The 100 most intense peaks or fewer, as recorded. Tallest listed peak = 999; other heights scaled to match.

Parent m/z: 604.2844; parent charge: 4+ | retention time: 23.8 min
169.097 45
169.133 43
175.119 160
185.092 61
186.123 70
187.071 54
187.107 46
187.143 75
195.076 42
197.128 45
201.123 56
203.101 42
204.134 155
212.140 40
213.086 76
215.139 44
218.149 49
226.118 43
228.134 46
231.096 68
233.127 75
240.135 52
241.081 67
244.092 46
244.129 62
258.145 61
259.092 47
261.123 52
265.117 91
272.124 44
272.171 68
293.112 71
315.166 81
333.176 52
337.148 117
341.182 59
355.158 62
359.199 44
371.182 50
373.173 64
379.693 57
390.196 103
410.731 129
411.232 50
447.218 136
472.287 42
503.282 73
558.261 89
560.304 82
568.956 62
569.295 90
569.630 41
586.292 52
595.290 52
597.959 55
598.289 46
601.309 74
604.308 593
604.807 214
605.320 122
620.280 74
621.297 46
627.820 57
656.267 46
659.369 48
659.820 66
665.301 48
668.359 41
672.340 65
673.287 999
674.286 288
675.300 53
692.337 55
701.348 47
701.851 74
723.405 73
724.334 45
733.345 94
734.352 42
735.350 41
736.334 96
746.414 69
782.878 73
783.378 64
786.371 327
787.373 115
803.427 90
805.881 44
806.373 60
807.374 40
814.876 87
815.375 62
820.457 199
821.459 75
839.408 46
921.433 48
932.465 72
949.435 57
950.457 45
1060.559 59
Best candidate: TREGNDLYEEM(ox)KESGVINEK(cam) (confidence 0.50) or TREGNDLYEEM(ox)KESGVINE(cam)K (confidence 0.25) or anything else (confidence 0.25)
The site of the modification is ambiguous.
Matched peaks (best match):
186.12 y_1-H2O
187.07 int EG
187.11 y_1-NH3
204.13 y_1
226.12 int SGV-H2O
228.13 int IN
231.10 int EE-CO
240.14 int KE-H2O
241.08 int EE-H2O
244.09 int NE
244.13 int SGV
258.15 int KE
259.09 int EE
265.12 int YE-CO
293.11 int YE
315.17 y_2-H2O
333.18 y_2
337.15 b_6 2+
359.20 a_3
373.17 int ESGV
447.22 y_3
558.26 b_5
560.30 y_4
595.29 y_10-H2O 2+
656.27 b_6-NH3
659.37 y_5
659.82 y_11-H2O 2+
673.29 b_6
674.29 b_6 iso1
701.35 y_12-CH4SO 2+
701.85 y_12-CH4SO 2+ iso1
724.33 y_12-H2O 2+
733.35 y_12 2+
782.88 y_13-CH4SO 2+
783.38 y_13-CH4SO 2+ iso1
786.37 b_7
787.37 b_7 iso1
803.43 y_7
814.88 y_13 2+
815.38 y_13 2+ iso1
921.43 a_8
932.47 y_8
949.44 b_8
1060.56 y_9

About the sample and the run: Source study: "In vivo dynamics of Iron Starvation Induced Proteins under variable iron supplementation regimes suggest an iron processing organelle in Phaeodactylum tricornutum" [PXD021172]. Source organism: Phaeodactylum tricornutum. Conditions of this sample: material: cells. Peptides were produced with trypsin as the protease. Instrument of acquisition: Q Exactive Plus.